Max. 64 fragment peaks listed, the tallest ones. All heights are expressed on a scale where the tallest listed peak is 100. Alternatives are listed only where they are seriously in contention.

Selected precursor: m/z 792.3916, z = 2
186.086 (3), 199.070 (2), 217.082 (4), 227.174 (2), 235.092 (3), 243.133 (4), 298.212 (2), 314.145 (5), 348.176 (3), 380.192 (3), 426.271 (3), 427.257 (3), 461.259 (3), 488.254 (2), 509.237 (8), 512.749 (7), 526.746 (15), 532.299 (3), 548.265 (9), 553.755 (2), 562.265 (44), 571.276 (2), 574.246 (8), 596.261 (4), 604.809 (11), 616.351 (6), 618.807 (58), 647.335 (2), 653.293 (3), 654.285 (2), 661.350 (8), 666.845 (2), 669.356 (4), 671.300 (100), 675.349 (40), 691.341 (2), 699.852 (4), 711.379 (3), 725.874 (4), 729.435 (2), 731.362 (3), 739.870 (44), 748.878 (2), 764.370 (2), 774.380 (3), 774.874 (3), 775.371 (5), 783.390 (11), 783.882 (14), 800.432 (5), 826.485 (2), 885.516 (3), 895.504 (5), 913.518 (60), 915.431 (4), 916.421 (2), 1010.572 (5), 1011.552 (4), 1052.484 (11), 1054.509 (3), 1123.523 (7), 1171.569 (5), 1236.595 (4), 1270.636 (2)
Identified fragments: 186.086 = b2 | 217.082 = y2-H2O | 227.174 = internal LL | 235.092 = y2 | 243.133 = internal LE | 298.212 = internal ALL | 314.145 = b3 | 348.176 = y3 | 427.257 = internal ALLE | 461.259 = y4 | 526.746 = b8(2+) | 532.299 = y5 | 553.755 = b9-NH3(2+) | 562.265 = b9(2+) | 618.807 = b10(2+) | 669.356 = y6 | 675.349 = b11(2+) | 691.341 = y11-NH3(2+) | 699.852 = y11(2+) | 731.362 = b12-NH3(2+) | 739.870 = b12(2+) | 783.390 = prec-H2O(2+) | 783.882 = prec-NH3(2+) | 915.431 = b7 | 1052.484 = b8 | 1123.523 = b9 | 1171.569 = y9 | 1236.595 = b10 | 1270.636 = y10
Peptide: GQQVC(cam)RWHALLES (almost certain)
Modifications: carbamidomethylation on C5 | Molecular formula: C68H106N22O20S | Calculated mass: 1582.7674 Da | Precursor mass error: +0.8 ppm | Intensity explained: 51% | Bond coverage: 9 of 12 | Neutral mass: 1582.769 Da | Stretches of unproven order: G1-Q2, C5-W7

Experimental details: The sample: run type: standard. The fragments were produced by HCD. The peptides are synthetic standards.